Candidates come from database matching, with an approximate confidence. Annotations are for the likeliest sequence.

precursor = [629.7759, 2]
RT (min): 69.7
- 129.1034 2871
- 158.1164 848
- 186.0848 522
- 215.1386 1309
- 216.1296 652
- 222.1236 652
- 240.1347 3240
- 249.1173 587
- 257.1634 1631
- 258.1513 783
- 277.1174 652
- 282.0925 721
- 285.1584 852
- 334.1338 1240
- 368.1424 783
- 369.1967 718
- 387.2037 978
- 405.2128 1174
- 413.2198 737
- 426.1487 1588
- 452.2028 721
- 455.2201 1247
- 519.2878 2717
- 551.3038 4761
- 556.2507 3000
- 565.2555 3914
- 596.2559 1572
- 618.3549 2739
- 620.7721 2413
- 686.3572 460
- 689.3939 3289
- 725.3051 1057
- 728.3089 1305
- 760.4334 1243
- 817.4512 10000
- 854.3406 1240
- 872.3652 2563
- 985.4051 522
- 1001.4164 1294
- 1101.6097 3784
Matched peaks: 725.31 (y_4); 854.34 (y_5 +E); 1001.42 (y_6 +F); 565.26 (y_7^2+ +K); 405.21 (b_3 +EKF); 129.10 (y_1-18); 556.25 (y_7-18^2+); 240.13 (b_2-18); 387.20 (b_3-18); 686.36 (b_6-18); 620.77 (precursor-18^2+)
Peptide: EKFEGLC[Glutathione]K
Probability correct: 90%
Competing matches: none
Molecular formula: C52H83N13O19S2 | Error: +0.2 ppm | Matched intensity: 30% | Measured neutral mass: 1257.537 Da

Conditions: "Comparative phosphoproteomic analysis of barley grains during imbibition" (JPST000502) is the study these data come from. Sample conditions: organism: Hordeum vulgare; strain: Golden Promise; material: embryo; extract: phosphopeptide enrichment (HAMMOC, titania). For digestion, trypsin was used. Recorded on TripleTOF 5600.